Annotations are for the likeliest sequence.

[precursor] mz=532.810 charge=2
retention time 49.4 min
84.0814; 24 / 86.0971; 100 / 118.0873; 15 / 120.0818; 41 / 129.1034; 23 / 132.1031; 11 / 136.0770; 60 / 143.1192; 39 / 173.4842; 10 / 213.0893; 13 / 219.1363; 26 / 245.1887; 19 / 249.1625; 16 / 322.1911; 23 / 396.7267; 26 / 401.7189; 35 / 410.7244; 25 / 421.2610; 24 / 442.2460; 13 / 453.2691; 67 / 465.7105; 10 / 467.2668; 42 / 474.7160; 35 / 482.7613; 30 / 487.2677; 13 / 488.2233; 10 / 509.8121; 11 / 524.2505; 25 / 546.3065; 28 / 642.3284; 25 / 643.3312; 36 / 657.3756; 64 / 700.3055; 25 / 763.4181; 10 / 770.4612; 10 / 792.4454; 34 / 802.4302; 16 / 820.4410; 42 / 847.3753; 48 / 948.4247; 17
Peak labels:
imm K-17	84.0814
imm L/I	86.0971
y1	132.1031
imm Y	136.0770
a2	143.1192
y2	245.1887
b7-18^2	401.7189
b7^2	410.7244
b4	442.2460
b8^2	467.2668
DRSK internal	487.2677
b6	657.3756
a7	792.4454
b7-18	802.4302
b7	820.4410
Likeliest peptide: GLDRSKYLL
Estimated confidence: high
PTMs: none; Monoisotopic mass: 1063.6026 Da; Intensity explained: 47%; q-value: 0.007; Neutral mass: 1063.605 Da; Stretches of unproven order: G1-R4, S5-K6
Further peaks fit a co-eluting peptide: KM(ox)PDPDFTV (2+), giving y1 118.0873, y2 219.1363, b4 488.2233, b6 700.3055, b7 847.3753, b8 948.4247

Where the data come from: The sample was taken from Homo sapiens. Sample details: run type: fraction series; strain: SK-N-MC expressing HLA-A*02:01; material: cells; health: Ewing sarcoma; treatment: interferon gamma; dose: 100 IU/mL; time: 24 h; extract: HLA class I peptides (bb7.2 immunoprecipitation); fraction: 10. Enzyme: none (no digestion step). These are HCD spectra acquired on Orbitrap Fusion.